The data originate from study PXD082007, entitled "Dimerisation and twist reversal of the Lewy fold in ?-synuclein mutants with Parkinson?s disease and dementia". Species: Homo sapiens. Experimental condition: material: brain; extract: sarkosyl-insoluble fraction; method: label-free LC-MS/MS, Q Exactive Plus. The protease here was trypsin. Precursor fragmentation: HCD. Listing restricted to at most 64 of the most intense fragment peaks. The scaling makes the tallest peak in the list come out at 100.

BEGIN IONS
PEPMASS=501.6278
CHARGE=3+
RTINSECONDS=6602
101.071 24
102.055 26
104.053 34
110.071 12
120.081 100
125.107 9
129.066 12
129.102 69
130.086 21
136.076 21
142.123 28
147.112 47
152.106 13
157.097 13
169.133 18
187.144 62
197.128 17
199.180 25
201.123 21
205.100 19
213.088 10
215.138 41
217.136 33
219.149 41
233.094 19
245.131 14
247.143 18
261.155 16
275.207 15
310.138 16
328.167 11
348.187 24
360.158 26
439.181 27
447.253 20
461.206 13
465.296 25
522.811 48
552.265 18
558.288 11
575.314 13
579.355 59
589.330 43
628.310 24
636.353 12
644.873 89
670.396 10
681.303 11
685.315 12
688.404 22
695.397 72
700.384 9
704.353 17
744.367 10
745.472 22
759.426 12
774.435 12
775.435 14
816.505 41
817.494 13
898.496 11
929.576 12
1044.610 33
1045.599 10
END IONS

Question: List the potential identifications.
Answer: LTMLDIASNRIKK [99%]

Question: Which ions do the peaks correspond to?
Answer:
| m/z | ion |
|---|---|
| 147.112 | y1 |
| 275.207 | y2 |
| 745.472 | y6 |
| 816.505 | y7 |
| 929.576 | y8 |
| 465.296 | y8^2 |
| 1044.610 | y9 |
| 522.811 | y9^2 |
| 579.355 | y10^2 |
| 644.873 | y11^2 |
| 695.397 | y12^2 |
| 215.138 | b2 |
| 558.288 | b10^2 |
| 129.102 | y1-H2O |
| 130.086 | y1-NH3 |
| 636.353 | y11-NH3^2 |
| 197.128 | b2-H2O |
| 328.167 | b3-H2O |
| 187.144 | a2 |
| 205.100 | int. TM-CO |
| 217.136 | int. ML-CO |
| 233.094 | int. TM |
| 245.131 | int. ML |
| 360.158 | int. MLD |
| 461.206 | int. TMLD |
| 104.053 | imm. M |

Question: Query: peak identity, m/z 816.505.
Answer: The signal at m/z 816.505 is annotated y7: the last 7 residues (ASNRIKK), charge 1+.

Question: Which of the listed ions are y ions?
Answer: y1, y2, y6, y7, y8, y9, y10, y11 and y12.